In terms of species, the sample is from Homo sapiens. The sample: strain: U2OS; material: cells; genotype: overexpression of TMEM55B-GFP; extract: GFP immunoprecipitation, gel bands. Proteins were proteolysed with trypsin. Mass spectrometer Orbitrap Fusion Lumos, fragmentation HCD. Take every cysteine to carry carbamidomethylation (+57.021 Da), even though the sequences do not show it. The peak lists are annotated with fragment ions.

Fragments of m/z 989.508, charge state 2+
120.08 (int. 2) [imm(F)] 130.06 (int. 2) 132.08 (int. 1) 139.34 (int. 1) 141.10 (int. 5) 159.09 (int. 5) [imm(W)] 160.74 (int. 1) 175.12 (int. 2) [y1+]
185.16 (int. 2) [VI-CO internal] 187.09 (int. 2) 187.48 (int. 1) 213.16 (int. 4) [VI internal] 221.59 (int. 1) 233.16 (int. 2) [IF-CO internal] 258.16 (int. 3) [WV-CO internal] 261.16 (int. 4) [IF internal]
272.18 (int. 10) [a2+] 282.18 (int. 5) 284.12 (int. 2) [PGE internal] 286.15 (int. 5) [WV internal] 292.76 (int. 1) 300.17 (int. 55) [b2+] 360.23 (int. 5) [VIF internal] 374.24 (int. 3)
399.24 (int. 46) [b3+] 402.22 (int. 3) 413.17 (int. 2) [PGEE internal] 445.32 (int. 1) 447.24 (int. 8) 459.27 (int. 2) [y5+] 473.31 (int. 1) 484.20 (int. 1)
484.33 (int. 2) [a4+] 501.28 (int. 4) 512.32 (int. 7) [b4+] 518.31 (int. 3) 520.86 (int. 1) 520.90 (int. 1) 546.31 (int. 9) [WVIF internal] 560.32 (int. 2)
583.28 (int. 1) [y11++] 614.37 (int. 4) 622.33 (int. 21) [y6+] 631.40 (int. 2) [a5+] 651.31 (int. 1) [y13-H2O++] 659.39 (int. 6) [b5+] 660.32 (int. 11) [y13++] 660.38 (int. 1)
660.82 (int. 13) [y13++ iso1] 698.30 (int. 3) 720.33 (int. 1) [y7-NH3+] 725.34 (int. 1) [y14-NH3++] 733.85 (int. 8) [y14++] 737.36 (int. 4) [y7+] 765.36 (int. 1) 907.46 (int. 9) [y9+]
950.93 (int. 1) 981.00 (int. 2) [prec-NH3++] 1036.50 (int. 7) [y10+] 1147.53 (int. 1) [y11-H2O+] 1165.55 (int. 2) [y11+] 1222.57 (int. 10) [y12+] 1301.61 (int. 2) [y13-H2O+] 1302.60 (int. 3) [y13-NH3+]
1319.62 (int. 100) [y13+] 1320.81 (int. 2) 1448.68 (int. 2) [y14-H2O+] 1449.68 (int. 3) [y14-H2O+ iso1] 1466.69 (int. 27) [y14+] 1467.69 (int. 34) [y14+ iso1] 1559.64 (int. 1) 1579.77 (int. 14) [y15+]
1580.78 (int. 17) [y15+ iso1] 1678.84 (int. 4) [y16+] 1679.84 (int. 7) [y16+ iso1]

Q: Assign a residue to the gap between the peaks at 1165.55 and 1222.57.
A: Peak-to-peak difference 57.02; matches glycine (G), residue mass 57.02.

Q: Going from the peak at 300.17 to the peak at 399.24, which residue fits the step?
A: The difference is 99.07, which corresponds to valine (V), residue mass 99.07.

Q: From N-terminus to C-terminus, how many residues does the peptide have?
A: Number of residues: 18.

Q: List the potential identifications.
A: LWVIFPGEEGLDYGGVAR
Probability: 0.99

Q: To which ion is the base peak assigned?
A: Assignment for m/z 1319.62: y13+, i.e. the last 13 residues (PGEEGLDYGGVAR), charge 1+.

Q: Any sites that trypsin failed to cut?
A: No.